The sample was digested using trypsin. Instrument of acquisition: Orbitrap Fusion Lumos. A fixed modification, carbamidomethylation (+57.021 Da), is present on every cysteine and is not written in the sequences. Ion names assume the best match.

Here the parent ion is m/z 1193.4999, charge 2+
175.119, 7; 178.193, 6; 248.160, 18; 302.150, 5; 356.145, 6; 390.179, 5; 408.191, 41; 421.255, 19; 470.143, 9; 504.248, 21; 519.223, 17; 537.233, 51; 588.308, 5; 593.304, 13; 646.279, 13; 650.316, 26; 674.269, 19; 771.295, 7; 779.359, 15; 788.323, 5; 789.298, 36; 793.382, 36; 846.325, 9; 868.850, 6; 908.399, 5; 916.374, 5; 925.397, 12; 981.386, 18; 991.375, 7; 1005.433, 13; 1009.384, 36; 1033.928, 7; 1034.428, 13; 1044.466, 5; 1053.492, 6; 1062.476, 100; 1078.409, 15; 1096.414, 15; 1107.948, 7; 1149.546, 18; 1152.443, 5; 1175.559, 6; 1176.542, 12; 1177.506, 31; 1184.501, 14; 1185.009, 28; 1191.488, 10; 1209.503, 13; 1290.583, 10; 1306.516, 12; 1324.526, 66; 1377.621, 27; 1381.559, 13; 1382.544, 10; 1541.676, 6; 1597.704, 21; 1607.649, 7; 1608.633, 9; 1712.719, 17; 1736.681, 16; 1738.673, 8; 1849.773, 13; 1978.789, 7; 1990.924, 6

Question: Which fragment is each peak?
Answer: 1062.476 [y9] | 1324.526 [b12] | 537.233 [y4] | 408.191 [y3] | 789.298 [b7] | 1009.384 [b9] | 1177.506 [y10] | 1185.009 [prec-H2O++ 13C] | 1377.621 [y12] | 650.316 [y5] | 1597.704 [y14] | 674.269 [b6] | 981.386 [a9] | 248.160 [y2] | 1712.719 [y15] | 519.223 [y4-H2O] | 1736.681 [b16] | 1096.414 [b10] | 779.359 [y6] | 1078.409 [b10-H2O] | 1184.501 [prec-H2O++] | 1209.503 [b11] | 1381.559 [b13] | 1034.428 [y18++ 13C] | 1849.773 [b17] | 646.279 [a6] | 1306.516 [b12-H2O] | 925.397 [b17++] | 1191.488 [b11-H2O] | 1290.583 [y11] | 470.143 [int(GCHD)] | 846.325 [b8] | 1978.789 [b18] | 991.375 [b9-H2O] | 771.295 [b7-H2O] | 1607.649 [b15] | 1033.928 [y18++] | 356.145 [int(PEE)] | 868.850 [b16++] | 390.179 [y3-H2O] | 302.150 [b3-H2O] | 1044.466 [y9-H2O] | 916.374 [b17-H2O++] | 908.399 [y7]

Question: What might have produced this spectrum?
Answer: ATFGCHDGYSLDGPEEIECTK
Probability: 0.99